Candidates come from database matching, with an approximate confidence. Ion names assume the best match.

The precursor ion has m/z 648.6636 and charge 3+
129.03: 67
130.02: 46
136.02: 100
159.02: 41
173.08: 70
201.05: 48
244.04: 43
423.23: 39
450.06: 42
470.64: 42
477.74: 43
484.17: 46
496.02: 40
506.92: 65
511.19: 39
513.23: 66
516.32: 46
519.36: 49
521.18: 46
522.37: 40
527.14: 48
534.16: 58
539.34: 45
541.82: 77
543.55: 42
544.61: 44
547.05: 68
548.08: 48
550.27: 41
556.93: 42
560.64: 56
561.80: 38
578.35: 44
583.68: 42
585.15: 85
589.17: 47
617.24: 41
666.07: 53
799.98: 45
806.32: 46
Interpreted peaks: nothing assigned
Proposed sequence: unidentified
Observed mass: 1942.969 Da

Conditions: Organism(s): Mus musculus. Spectra were acquired on Orbitrap Fusion Lumos. The fragment scans are low resolution (about ±0.5 m/z).